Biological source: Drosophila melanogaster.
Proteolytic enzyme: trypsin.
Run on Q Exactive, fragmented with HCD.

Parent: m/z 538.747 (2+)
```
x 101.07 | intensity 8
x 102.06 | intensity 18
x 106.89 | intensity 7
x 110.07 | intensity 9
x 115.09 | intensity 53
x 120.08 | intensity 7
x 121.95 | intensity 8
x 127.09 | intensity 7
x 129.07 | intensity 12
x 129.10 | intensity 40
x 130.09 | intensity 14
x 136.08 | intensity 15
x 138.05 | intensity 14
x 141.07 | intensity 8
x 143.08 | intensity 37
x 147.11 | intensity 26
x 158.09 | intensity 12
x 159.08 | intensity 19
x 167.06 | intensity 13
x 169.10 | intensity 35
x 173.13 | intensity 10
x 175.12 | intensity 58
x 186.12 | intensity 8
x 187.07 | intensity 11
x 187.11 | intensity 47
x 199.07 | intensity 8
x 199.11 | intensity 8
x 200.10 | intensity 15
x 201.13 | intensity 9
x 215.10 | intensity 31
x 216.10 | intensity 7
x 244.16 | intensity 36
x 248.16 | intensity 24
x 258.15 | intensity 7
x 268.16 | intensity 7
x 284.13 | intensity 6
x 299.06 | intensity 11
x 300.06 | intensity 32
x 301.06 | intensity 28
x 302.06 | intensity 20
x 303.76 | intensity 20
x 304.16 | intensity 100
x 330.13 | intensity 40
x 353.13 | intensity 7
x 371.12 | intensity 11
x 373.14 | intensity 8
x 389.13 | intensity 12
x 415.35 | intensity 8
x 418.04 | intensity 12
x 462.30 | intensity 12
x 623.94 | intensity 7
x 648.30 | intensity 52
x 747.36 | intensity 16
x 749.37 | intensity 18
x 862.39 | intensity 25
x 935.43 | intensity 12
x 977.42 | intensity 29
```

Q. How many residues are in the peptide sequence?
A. 9 residues long.

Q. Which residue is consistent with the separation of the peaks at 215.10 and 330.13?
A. Spacing 115.03 -> aspartate (D), residue mass 115.03.

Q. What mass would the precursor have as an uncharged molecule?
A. 1075.479 Da, the result of (m/z minus 1.00728) times 2.

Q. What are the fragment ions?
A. 175.12 -> y(1); 304.16 -> y(2); 648.30 -> y(5); 747.36 -> y(6); 862.39 -> y(7); 977.42 -> y(8); 215.10 -> b(2); 330.13 -> b(3); 158.09 -> y(1)-NH3; 187.11 -> a(2); 101.07 -> imm(Q); 102.06 -> imm(E)

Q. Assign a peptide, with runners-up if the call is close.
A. VDDVTQDER - secure